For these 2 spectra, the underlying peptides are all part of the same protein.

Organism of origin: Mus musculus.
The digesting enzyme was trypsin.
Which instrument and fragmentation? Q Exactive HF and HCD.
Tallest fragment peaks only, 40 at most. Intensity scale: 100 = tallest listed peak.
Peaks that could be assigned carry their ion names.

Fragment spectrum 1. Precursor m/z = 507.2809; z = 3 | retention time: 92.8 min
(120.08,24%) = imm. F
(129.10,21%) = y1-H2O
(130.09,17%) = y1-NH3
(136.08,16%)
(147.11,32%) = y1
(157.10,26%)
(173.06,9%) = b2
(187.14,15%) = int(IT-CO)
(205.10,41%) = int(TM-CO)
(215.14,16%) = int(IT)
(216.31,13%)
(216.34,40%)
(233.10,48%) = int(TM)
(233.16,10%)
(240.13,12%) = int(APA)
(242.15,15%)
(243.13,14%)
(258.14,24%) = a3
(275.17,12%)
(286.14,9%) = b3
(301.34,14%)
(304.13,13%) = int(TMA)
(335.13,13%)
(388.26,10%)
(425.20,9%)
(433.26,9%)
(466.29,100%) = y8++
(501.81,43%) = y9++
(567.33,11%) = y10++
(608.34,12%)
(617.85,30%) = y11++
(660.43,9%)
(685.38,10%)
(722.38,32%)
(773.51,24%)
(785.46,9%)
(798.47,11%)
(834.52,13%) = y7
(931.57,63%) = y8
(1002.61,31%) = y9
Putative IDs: {"DGITMAPAFRLSLK": 0.99}

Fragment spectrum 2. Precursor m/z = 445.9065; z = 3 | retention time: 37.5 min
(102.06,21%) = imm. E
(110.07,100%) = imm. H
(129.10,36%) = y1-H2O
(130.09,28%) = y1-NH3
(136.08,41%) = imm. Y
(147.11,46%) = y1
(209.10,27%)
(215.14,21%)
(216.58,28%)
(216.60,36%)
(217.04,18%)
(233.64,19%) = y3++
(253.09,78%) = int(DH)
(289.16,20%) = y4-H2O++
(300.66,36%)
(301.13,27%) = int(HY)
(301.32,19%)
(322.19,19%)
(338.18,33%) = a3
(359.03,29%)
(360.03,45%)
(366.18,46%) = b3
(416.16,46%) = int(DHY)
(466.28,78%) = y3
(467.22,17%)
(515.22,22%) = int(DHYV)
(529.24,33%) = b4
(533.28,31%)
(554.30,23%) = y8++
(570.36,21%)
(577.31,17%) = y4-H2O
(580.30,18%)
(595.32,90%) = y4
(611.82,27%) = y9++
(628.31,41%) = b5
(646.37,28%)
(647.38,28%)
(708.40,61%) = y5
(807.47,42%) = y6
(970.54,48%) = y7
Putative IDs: {"IDHYVLEYRK": 0.99}
Apparently also in the isolation window: HAIPNLVK/2 at m/z 446.27, with 209.10 [b2], 322.19 [b3], 533.28 [b5], 570.36 [y5], 646.37 [b6]

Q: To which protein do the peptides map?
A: Fibronectin type III and SPRY domain-containing protein 1 (Fsd1, Q7TPM6).

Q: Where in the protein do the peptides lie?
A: DGITMAPAFRLSLK (122-135), IDHYVLEYRK (195-204).

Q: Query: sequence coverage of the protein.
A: 24 out of 496 residues (5%).